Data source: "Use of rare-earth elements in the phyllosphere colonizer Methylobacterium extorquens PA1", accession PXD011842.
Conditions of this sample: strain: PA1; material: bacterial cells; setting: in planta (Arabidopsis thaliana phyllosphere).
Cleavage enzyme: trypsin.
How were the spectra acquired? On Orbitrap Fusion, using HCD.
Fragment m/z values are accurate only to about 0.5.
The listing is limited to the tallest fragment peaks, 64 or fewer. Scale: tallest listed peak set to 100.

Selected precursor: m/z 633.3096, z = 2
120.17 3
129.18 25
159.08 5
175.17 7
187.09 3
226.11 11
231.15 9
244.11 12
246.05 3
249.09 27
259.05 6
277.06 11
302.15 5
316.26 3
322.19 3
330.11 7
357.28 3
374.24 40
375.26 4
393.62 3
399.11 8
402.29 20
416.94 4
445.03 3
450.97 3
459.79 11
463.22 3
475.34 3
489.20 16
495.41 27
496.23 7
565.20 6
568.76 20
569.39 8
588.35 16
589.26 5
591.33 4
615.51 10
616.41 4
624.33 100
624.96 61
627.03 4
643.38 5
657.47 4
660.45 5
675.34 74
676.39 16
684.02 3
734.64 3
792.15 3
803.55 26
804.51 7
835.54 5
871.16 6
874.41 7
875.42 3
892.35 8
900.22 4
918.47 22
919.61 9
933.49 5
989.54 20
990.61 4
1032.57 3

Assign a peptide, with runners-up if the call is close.
1) EFADKSVDQAR	99%

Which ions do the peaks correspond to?
imm F	120.17
y1	175.17
y2	246.05
a2	249.09
b2-H2O	259.05
b2	277.06
b3-H2O	330.11
y3-NH3	357.28
y3	374.24
y3+i	375.26
y7²⁺	402.29
y8²⁺	459.79
b4	463.22
y4	489.20
y9²⁺	495.41
y10²⁺	568.76
y5	588.35
y5+i	589.26
b5	591.33
precursor-H2O²⁺	624.33
b6-H2O	660.45
y6	675.34
y6+i	676.39
y7	803.55
y7+i	804.51
b8-H2O	874.41
b8	892.35
y8	918.47
y8+i	919.61
y9	989.54
y9+i	990.61

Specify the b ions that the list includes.
b2, b4, b5 and b8.